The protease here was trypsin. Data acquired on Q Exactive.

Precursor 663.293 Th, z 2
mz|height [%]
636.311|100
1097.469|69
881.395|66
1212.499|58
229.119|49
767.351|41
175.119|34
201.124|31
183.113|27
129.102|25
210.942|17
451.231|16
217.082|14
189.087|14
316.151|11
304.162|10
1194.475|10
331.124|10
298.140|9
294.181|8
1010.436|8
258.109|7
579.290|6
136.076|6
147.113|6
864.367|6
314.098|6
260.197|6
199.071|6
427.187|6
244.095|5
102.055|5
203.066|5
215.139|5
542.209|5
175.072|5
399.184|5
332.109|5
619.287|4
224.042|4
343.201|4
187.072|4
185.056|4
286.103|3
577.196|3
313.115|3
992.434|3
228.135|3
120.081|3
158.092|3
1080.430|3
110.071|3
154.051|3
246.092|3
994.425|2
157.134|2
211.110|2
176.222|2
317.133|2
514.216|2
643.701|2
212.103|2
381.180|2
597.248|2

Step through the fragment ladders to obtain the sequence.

Charge 2+ and m/z 663.293 put the neutral mass of the precursor at 1324.571 Da.

Stepping through the y ions from the C-terminus, beginning from water plus a proton (19.018):
y1 175.119: +156.101 = R
y2 304.162: +129.043 = E
y3 451.231: +147.069 = F
y4 579.290: +128.059 = Q
y5 636.311: +57.021 = G
y6 767.351: +131.040 = M
y7 881.395: +114.044 = N
y8 1010.436: +129.041 = E
y9 1097.469: +87.033 = S
y10 1212.499: +115.030 = perhaps D
Spacing between the final y ion and MH+: 113.08 = L/I

b ions read from the N-terminal end; the starting point is a proton (1.007):
b2 229.119: +228.112 = a mass that would fit D + L/I, or E + V, or M + P
b3 316.151: +87.032 = S

Combined: L[gap 115.030]SENMGQFER. These steps give only the mass of each gap. L stands for leucine or isoleucine, which have the same mass.

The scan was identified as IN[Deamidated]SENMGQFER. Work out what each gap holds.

Gap 115.030 -> N[Deamidated] (115.027)
Total: 1324.572 Da calculated, 1324.571 Da from the precursor.

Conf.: 0.99
What each peak is: y5+ = 636.311, y9+ = 1097.469, y7+ = 881.395, y10+ = 1212.499, b2+ = 229.119, y6+ = 767.351, y1+ = 175.119, a2+ = 201.124, y3+ = 451.231, int SE = 217.082, int SE-CO = 189.087, b3+ = 316.151, y2+ = 304.162, int SEN = 331.124, b3-H2O+ = 298.140, y8+ = 1010.436, y4+ = 579.290, y7-NH3+ = 864.367, int N[Deamidated]SE-H2O = 314.098, int SE-H2O = 199.071, b4-H2O+ = 427.187, int EN = 244.095, imm. E = 102.055, int N[Deamidated]S = 203.066, b5-NH3+ = 542.209, int N[Deamidated]S-CO = 175.072, int N[Deamidated]SE = 332.109, y5-NH3+ = 619.287, int N[Deamidated]S-H2O = 185.056, int SEN-H2O = 313.115, y8-H2O+ = 992.434, imm. F = 120.081, y1-NH3+ = 158.092, int NM = 246.092, b2-H2O+ = 211.110